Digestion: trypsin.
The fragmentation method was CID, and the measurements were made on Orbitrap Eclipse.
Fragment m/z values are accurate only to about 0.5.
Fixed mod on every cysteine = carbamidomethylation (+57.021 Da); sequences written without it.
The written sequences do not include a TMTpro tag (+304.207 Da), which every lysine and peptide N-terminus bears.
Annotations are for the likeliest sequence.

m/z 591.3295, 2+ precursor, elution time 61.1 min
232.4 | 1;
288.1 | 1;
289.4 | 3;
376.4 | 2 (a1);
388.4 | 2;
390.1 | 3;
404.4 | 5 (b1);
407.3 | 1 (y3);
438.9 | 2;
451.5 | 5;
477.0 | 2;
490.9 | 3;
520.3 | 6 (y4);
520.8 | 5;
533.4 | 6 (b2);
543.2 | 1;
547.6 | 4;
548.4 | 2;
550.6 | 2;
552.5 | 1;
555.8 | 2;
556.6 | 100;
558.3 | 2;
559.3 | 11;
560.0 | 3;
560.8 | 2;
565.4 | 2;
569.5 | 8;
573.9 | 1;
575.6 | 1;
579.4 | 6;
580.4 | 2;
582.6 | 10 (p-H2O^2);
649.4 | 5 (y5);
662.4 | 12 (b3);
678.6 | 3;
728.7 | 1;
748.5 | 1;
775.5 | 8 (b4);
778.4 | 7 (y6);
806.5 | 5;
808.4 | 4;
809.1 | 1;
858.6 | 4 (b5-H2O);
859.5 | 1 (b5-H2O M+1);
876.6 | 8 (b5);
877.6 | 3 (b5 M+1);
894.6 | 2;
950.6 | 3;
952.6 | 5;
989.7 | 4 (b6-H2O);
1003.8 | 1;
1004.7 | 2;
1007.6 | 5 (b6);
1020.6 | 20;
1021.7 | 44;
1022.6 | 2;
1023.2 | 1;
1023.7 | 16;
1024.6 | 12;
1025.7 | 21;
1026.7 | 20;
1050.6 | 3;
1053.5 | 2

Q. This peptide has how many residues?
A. Length: 7 residues.

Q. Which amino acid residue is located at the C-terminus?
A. R, arginine.

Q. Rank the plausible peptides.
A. VEEITMR - 99%

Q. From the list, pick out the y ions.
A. y3, y4, y5 and y6.

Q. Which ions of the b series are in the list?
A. b1, b2, b3, b4, b5 and b6.

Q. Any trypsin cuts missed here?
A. Zero missed sites.

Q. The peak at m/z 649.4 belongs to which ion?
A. The peak at m/z 649.4 is y5: the last 5 residues (EITMR), charge 1+.